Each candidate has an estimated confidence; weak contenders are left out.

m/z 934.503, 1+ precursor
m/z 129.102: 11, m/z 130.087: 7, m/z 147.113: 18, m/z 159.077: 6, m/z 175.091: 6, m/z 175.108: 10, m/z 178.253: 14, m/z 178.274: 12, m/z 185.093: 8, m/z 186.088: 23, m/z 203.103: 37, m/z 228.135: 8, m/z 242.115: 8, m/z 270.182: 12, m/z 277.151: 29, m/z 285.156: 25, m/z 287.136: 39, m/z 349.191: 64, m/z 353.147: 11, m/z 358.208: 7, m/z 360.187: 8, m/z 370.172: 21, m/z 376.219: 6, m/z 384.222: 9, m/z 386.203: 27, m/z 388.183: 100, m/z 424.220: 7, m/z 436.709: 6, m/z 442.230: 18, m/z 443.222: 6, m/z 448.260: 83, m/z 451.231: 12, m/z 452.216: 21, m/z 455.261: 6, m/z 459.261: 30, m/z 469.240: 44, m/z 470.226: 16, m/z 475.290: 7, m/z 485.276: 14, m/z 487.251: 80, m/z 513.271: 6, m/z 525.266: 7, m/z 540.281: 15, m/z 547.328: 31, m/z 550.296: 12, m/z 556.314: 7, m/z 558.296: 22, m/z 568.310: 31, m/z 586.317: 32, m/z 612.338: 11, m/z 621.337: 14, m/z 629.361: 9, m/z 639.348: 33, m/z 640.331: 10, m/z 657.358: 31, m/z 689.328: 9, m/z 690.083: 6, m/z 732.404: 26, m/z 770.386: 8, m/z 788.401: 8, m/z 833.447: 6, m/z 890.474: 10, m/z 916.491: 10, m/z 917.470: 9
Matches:
1. TTGQVVAMK | almost certain, 99%
Molecular formula: C39H71N11O13S
Calculated mass: 933.4954 Da
Protein: Cyclin-dependent kinase 1 (CDK1, P06493)
Order not fixed by the main ion series: G3-Q4
Marked peaks: y(1) (147.113), y(3) (349.191), y(4) (448.260), y(5) (547.328), y(7) (732.404), b(2) (203.103), b(4) (388.183), b(5) (487.251), b(6) (586.317), b(7) (657.358), b(8) (788.401), y(1)-H2O (129.102), b(4)-H2O (370.172), b(5)-H2O (469.240), b(5)-NH3 (470.226), b(6)-H2O (568.310), b(7)-H2O (639.348), b(7)-NH3 (640.331), b(8)-H2O (770.386), a(2) (175.108), a(4) (360.187), a(7) (629.361), parent-H2O (916.491), parent-NH3 (917.470), TG internal (159.077), GQ internal (186.088), QV internal (228.135), VVA internal (270.182), GQV internal (285.156), TGQ internal (287.136), GQVV internal (384.222), TGQV internal (386.203)

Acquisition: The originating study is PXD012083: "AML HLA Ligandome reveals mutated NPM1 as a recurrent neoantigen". The sample is from Homo sapiens. The sample: clinical group: acute myeloid leukemia; extract: HLA-bound peptides (immunoprecipitation). No protease was added before measurement. The spectra were recorded with HCD fragmentation.